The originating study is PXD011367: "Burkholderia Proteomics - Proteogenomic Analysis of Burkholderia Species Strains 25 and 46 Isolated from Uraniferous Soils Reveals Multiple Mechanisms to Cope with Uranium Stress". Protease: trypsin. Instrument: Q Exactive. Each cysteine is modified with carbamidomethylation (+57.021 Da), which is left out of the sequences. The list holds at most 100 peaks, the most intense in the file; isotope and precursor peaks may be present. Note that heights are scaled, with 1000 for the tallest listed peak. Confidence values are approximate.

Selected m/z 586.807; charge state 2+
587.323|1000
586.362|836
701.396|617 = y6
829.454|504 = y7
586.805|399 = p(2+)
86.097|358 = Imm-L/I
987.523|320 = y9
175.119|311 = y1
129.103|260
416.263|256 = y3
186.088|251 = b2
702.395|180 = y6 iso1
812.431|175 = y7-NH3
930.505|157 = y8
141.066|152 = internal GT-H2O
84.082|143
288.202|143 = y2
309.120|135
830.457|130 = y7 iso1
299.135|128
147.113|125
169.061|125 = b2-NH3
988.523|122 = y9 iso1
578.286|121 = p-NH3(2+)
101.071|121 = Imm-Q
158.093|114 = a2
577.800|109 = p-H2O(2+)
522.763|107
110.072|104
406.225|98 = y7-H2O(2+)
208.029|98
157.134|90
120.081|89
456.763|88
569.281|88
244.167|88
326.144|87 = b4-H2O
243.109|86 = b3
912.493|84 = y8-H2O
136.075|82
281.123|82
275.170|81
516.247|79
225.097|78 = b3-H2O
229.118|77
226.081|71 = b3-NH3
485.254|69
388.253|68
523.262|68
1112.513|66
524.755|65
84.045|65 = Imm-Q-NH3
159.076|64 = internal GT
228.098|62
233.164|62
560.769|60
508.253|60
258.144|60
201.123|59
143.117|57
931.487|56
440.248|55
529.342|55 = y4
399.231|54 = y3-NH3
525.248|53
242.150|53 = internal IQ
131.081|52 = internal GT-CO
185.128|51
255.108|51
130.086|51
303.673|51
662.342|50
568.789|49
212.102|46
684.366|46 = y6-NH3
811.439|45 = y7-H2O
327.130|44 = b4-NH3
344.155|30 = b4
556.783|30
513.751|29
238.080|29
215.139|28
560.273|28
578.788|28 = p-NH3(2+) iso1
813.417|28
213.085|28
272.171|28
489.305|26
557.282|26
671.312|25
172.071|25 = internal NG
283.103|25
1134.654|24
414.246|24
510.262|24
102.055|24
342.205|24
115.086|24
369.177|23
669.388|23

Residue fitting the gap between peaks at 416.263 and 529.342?
Measured gap 113.079 versus residue mass 113.084: a match to leucine or isoleucine (L/I).

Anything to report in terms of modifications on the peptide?
No, none to report.

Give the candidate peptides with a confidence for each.
ANGTQDGIQIR
Match confidence: 0.99
Runners-up: none in contention

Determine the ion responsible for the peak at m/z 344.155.
The signal at m/z 344.155 corresponds to b4, namely the first 4 residues (ANGT), charge 1+.